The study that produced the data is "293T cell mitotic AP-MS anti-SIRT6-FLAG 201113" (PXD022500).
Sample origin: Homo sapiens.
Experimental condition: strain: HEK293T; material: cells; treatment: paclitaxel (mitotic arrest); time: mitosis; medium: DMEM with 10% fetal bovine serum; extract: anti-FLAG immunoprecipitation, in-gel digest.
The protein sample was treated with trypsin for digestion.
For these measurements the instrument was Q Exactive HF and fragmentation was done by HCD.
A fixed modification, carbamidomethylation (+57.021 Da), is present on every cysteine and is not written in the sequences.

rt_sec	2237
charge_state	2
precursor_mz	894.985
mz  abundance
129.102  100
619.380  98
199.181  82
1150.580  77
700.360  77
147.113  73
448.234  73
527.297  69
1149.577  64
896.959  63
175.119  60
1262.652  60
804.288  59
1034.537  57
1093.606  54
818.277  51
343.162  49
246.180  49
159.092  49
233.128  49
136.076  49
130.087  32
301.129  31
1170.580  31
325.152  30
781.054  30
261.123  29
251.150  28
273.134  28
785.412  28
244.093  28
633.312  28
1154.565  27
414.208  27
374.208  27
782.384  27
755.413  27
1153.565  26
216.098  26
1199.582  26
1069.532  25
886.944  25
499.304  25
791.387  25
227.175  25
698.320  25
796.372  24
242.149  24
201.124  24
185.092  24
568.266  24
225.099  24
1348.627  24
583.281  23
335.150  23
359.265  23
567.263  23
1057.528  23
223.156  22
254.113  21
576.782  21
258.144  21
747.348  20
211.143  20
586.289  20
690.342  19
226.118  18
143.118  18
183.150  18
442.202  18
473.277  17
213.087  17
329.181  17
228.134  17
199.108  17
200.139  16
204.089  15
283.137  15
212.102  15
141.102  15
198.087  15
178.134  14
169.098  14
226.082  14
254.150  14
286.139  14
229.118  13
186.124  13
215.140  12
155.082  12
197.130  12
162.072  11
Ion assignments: 147.11 y1, 246.18 y2, 359.27 y3, 619.38 y5, 1034.54 y9, 1149.58 y10, 1262.65 y11, 700.36 y12(2+), 227.18 b2, 527.30 b4, 755.41 b6, 1069.53 b9, 1170.58 b10, 129.10 y1-H2O, 130.09 y1-NH3, 1153.57 b10-NH3, 576.78 b10-H2O(2+), 199.18 a2, 499.30 a4, 286.14 int. LDG, 374.21 int. PYL, 473.28 int. PYLV, 136.08 Y immonium, 1150.58 y10 13C, 1154.57 b10-NH3 13C
Candidates, best first:
1. IIYHLDGQETPYLVK (confidence 0.99)
Modified residues: none
Calculated monoisotopic mass: 1787.9458 Da
Bond coverage: 10 of 14
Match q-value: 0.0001
Taxon: Homo sapiens